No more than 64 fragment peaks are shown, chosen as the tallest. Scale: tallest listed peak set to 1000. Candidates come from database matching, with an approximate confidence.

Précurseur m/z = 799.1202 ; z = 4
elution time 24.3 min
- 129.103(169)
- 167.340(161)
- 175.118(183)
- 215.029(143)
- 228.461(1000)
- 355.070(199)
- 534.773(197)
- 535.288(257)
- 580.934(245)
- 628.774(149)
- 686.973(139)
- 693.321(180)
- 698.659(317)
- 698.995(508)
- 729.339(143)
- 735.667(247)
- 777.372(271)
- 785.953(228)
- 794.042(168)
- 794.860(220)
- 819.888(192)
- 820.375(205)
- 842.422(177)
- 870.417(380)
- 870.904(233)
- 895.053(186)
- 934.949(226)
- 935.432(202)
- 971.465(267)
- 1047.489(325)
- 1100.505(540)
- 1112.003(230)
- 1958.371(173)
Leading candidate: ARPMEGSLEEPQETSHSGSDKEHRDVER
Conf.: 0.90
Error: +0.8 ppm; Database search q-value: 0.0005; From protein: Regulator of nonsense transcripts 3A (UPF3A, Q9H1J1); Residues: 323-350; Taxon: Homo sapiens; Neutral mass: 3192.452 Da; Residues the ladder does not order: A1-S7, P11-E13, S15-D20, K21-E27
Annotation: b10 = 1100.505 | y18^3+i = 698.995 | y15^2 = 870.417 | y18^2 = 1047.489 | y18^3 = 698.659 | b9 = 971.465 | y19^2 = 1112.003 | prec-NH3^4 = 794.860 | y8^2 = 534.773 | y14^2 = 819.888 | y1 = 175.118 | b8 = 842.422 | b7 = 729.339

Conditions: The sample was prepared from Homo sapiens. Conditions of this sample: strain: HEK-293T; material: nuclear extract; extract: mNeonGreen-Trap immunoprecipitation. Cleaved with trypsin. Spectra were recorded on Orbitrap Exploris 480 using HCD fragmentation.